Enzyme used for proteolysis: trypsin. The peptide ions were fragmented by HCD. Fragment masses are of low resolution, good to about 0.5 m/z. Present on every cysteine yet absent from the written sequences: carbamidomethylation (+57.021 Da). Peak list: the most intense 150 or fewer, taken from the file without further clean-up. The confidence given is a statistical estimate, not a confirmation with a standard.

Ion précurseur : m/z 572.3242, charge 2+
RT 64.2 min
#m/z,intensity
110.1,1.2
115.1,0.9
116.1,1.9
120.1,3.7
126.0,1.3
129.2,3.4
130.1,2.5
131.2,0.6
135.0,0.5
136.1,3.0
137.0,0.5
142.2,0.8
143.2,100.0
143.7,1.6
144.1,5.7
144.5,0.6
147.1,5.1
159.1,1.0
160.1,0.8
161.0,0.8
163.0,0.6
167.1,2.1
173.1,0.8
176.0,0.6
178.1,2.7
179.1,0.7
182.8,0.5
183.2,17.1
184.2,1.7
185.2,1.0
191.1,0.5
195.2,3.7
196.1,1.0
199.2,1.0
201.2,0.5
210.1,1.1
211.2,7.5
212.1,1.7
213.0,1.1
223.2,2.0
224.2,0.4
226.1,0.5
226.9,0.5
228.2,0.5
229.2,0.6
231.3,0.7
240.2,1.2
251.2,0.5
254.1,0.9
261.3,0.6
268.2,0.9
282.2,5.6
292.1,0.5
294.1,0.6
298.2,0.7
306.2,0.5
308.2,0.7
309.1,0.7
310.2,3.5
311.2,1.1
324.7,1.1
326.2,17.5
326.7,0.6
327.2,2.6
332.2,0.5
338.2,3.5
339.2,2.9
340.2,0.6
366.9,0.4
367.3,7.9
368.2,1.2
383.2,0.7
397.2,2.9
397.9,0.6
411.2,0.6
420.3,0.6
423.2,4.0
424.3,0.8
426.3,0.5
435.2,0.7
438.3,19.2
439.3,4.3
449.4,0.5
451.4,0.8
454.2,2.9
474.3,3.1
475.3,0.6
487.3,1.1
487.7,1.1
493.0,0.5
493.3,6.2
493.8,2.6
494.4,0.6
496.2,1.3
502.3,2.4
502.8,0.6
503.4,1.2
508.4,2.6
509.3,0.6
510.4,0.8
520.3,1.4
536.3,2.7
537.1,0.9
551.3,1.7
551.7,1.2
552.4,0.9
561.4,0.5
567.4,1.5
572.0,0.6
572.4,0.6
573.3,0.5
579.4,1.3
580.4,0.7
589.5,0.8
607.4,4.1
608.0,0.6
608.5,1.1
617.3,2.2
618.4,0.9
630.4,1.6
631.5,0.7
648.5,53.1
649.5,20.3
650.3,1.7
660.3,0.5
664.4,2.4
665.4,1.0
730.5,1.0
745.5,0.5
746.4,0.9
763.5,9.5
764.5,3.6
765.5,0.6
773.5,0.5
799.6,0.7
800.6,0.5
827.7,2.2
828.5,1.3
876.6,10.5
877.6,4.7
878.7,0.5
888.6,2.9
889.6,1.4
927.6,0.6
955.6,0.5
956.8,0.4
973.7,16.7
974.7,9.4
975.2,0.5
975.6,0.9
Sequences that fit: {"LGIPDPAGYIK": "95%"}
Theoretical neutral mass: 1142.6336 Da
Error: +0.3 ppm
Intensity explained: 48%
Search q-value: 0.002
Measured neutral mass: 1142.634 Da
Annotation: 147.1 y1; 423.2 y3; 648.5 y6; 763.5 y7; 973.7 y9; 664.4 b7; 129.2 y1-H2O; 143.2 a2; 136.1 imm(Y); 424.3 y3 13C; 649.5 y6 13C; 665.4 b7 13C; 764.5 y7 13C; 974.7 y9 13C